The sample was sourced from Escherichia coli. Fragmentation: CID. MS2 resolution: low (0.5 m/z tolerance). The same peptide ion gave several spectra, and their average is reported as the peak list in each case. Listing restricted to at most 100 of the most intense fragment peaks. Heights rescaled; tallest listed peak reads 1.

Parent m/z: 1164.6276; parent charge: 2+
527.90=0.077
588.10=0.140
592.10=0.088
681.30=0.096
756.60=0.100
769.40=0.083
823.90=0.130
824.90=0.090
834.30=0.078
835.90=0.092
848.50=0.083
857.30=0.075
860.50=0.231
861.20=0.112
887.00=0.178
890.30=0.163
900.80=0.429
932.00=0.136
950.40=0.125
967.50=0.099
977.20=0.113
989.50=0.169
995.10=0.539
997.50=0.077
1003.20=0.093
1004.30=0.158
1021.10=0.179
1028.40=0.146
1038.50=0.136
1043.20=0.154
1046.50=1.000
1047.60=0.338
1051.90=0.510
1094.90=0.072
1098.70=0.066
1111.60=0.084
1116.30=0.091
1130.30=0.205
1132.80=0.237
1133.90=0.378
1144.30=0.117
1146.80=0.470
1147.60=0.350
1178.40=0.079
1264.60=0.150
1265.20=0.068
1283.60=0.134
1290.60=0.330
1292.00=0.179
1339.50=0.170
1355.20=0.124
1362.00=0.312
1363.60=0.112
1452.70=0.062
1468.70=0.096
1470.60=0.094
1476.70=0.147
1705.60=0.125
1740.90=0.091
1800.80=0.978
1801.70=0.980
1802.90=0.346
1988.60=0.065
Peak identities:
| m/z | ion |
|---|---|
| 588.10 | y6 |
| 860.50 | y10 |
| 989.50 | y11 +E |
| 1046.50 | y12 +G |
| 1290.60 | y14 +IM |
| 1362.00 | y15 +A |
| 681.30 | y15++ |
| 1800.80 | y19 |
| 900.80 | y19++ |
| 995.10 | y21++ +ST |
| 1051.90 | y22++ +I |
| 967.50 | b9 |
| 1038.50 | b10 +A |
| 1339.50 | b13 +IMG |
| 1468.70 | b14 +E |
| 1740.90 | b18 |
| 1028.40 | y12-H2O |
| 950.40 | b9-NH3 |
| 1264.60 | b12-H2O |
| 1047.60 | y12 13C |
| 1801.70 | y19 13C |
Candidates, best first:
  LIISTPDLNAIMGESGGATLGAVK (prob. 90%)
PTMs: none; Formula: C101H174N26O34S; Backbone bonds with an ion: 9 of 23; From protein: ABC transporter periplasmic-binding protein YphF (yphF, P77269); Location: 214-237; Protein's organism: Escherichia coli; Order taken from the database: S4-T5, P6-N9, I11-M12, S15-A18, T19-K24